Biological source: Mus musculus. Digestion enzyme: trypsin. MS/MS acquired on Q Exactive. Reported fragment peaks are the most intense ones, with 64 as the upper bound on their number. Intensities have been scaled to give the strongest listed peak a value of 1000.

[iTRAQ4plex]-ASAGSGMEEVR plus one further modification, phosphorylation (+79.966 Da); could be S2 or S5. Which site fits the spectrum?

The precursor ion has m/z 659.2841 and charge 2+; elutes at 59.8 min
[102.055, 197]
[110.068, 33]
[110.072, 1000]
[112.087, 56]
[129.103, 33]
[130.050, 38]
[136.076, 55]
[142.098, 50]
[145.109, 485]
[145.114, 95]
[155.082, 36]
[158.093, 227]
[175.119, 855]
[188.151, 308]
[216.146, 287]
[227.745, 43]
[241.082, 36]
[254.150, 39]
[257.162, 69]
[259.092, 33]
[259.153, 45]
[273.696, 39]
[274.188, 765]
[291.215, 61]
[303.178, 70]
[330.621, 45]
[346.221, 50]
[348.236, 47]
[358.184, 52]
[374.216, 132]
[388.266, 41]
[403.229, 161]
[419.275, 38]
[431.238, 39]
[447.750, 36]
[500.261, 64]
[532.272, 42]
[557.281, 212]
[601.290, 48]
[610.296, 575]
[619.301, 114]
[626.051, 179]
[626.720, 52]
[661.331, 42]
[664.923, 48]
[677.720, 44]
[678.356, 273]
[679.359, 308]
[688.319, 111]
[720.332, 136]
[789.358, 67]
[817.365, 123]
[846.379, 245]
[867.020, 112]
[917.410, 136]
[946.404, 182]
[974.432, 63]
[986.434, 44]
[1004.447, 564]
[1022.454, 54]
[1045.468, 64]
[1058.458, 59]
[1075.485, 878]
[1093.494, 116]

A modification at S5 accounts for b(2) at 303.178, b(3) at 374.216 and b(4) at 431.238, whereas one at S2 does not. Position of the modification: S5. Written out: [iTRAQ4plex]-ASAGS[Phospho]GMEEVR.

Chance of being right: 99%
What each peak is:
ion	m/z
imm(E)	102.055
imm(R-NH3)	112.087
intact tag	145.109
y(1)-NH3	158.093
y(1)	175.119
a(1)	188.151
b(1)	216.146
int(EE-H2O)	241.082
y(2)-NH3	257.162
int(EE)	259.092
y(2)	274.188
b(2)	303.178
a(3)	346.221
b(3)	374.216
y(3)	403.229
b(4)	431.238
b(5)-H3PO4	500.261
y(4)	532.272
b(6)-H3PO4	557.281
parent-H3PO4++	610.296
b(7)-H3PO4	688.319
y(6)	720.332
y(7)-H3PO4	789.358
b(8)-H3PO4	817.365
y(8)-H3PO4	846.379
y(9)-H3PO4	917.410
b(9)-H3PO4	946.404
y(10)-H3PO4	1004.447
b(10)-H3PO4	1045.468